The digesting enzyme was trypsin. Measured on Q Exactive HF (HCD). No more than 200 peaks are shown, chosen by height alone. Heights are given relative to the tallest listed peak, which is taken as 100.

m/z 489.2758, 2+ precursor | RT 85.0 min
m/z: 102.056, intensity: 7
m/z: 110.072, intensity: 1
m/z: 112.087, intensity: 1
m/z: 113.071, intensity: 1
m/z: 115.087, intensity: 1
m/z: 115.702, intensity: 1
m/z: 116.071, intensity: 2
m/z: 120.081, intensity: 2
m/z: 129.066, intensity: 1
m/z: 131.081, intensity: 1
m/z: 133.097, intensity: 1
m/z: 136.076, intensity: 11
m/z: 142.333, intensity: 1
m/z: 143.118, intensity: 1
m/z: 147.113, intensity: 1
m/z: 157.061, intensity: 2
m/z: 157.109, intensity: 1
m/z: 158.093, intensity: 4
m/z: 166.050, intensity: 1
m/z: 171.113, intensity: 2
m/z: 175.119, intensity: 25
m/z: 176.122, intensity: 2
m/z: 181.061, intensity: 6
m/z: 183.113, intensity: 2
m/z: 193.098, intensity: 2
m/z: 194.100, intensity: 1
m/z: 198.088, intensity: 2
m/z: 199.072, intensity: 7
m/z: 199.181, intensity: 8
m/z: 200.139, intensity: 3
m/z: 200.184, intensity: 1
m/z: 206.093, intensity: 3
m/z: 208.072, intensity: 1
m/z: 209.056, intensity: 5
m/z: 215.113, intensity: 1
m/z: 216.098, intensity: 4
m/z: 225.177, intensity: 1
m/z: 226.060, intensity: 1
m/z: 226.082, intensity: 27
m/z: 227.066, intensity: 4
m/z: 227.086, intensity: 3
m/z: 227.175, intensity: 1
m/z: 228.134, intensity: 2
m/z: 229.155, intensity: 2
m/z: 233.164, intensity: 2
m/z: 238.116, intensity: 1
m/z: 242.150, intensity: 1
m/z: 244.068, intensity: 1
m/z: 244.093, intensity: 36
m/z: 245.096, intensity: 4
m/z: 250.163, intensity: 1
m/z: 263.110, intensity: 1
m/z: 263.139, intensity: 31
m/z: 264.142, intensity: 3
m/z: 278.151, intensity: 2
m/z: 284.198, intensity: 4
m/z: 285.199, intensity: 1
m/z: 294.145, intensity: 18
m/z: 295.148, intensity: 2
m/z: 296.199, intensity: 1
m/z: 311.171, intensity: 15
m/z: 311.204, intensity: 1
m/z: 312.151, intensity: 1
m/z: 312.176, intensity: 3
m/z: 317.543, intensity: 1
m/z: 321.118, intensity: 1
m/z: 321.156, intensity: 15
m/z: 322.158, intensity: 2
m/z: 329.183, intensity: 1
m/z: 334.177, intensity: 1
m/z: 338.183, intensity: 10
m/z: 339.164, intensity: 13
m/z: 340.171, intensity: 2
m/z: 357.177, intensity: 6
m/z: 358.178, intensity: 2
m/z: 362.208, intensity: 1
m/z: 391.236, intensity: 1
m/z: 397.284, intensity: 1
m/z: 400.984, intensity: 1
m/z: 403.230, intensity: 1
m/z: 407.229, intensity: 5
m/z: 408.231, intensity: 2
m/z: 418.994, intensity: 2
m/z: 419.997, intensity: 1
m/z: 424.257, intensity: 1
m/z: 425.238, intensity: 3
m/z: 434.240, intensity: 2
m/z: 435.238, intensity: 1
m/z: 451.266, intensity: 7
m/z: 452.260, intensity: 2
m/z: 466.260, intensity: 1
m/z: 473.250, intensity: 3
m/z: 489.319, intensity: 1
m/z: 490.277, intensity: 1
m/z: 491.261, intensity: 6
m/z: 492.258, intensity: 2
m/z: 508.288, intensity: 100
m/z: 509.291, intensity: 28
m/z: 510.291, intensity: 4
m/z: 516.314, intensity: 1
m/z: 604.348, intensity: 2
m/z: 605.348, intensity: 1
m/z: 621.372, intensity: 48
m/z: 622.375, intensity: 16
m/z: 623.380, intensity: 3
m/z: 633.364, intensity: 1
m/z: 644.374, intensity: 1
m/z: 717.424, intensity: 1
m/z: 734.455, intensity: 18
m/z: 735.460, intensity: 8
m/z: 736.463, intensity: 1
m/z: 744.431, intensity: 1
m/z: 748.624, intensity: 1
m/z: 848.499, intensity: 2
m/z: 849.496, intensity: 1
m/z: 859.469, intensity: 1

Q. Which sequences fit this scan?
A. ENLLGLYR, 99%

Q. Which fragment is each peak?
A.
y1 175.119
y2 338.183
y3 451.266
y4 508.288
y5 621.372
y6 734.455
y7 848.499
b2 244.093
b3 357.177
y1-H2O 157.109
y1-NH3 158.093
y2-NH3 321.156
y3-NH3 434.240
y4-H2O 490.277
y4-NH3 491.261
y5-NH3 604.348
y6-NH3 717.424
b2-H2O 226.082
b2-NH3 227.066
b3-H2O 339.164
a1 102.056
a2 216.098
a3 329.183
int. LG-CO 143.118
int. LG 171.113
int. LL-CO 199.181
int. NL-CO 200.139
int. LL 227.175
int. NL 228.134
int. LLG 284.198
int. GLY 334.177
int. LLGL 397.284
Imm-R-NH3 112.087
Imm-Y 136.076
y1 isotope 176.122
int. LL-CO isotope 200.184
b2-H2O isotope 227.086
b2 isotope 245.096
int. LLG isotope 285.199
y2-NH3 isotope 322.158
b3-H2O isotope 340.171
b3 isotope 358.178
y4 isotope 509.291
y4 2nd isotope 510.291
y5-NH3 isotope 605.348
y5 isotope 622.375
y5 2nd isotope 623.380
y6 isotope 735.460
y6 2nd isotope 736.463
y7 isotope 849.496

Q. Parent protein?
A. Dynein beta chain, flagellar outer arm (ODA4, Q39565), residues 2916 to 2923 (shared; other genes: 1).

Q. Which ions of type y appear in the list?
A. y1, y2, y3, y4, y5, y6 and y7.